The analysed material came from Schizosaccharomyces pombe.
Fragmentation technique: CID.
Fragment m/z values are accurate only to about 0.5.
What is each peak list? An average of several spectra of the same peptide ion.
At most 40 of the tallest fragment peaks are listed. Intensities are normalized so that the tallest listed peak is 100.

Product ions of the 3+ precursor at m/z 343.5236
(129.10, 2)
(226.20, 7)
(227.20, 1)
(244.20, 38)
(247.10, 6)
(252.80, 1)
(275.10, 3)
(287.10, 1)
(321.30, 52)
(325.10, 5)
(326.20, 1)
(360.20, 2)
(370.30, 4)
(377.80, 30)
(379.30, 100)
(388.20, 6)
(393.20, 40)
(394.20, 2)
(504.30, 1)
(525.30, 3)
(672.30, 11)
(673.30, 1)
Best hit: E[Glu->pyro-Glu]YLHFIPK
Confidence: 99%
Modified residues: cyclisation to pyroglutamate on E1 | Elemental formula: C52H73N11O11 | Monoisotopic mass: 1027.5491 Da | Cleavages seen: 5 of 7 | Order not fixed by the main ion series: E1-Y2, P7-K8
Fragment matches: 129.10 y1-18; 226.20 y2-18; 244.20 y2; 247.10 a2; 275.10 b2; 321.30 y5^2+; 360.20 a3; 370.30 b3-18; 377.80 y6^2+; 388.20 b3; 393.20 b6^2+; 504.30 y4; 525.30 b4; 672.30 b5; 673.30 b5 isotope